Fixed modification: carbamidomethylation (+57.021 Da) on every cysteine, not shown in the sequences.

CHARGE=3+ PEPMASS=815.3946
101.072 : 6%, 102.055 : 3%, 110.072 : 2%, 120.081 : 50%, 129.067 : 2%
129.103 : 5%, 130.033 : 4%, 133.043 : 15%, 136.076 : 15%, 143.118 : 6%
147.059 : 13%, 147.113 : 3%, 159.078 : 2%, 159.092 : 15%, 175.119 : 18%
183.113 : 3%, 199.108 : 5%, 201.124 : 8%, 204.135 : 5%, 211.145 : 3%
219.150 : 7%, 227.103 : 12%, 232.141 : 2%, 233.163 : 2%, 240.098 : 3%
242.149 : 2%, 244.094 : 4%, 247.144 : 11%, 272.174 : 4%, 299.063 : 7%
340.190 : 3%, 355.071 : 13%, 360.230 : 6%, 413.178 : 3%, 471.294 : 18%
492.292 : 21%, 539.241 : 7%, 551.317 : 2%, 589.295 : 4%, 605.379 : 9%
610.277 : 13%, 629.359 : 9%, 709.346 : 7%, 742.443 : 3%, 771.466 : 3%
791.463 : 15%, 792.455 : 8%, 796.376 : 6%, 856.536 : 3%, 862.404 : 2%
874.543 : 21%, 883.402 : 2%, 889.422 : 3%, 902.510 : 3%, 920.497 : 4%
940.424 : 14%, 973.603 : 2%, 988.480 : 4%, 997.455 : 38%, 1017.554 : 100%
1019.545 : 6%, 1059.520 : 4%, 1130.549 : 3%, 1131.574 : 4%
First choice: LPELFECVAAFGLGGSSVACFGR - 99%
Error: -1.8 ppm | Intensity explained: 33% | Cleavages seen: 15 of 22 | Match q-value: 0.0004 | Stretches of unproven order: L1-P2, L4-C7, F11-L13, C20-F21
Explained peaks: 102.055: imm(E), 120.081: imm(F), 133.043: imm(C(cam)), 175.119: y(1), 211.145: b(2), 232.141: y(2), 242.149: int VAA, 340.190: b(3), 539.241: y(4), 610.277: y(5), 709.346: y(6), 796.376: y(7), 883.402: y(8), 889.422: b(7), 940.424: y(9), 988.480: b(8), 997.455: y(10), 1059.520: b(9), 1130.549: b(10)

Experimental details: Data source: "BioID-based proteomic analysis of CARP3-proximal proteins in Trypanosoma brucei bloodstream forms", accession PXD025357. Organism: Trypanosoma brucei. Conditions of this sample: material: cells; time: bloodstream form. Protease for the digest: trypsin. The instrument in this experiment was Q Exactive. Fragments with a clear isotope pattern were recalculated as singly charged ions.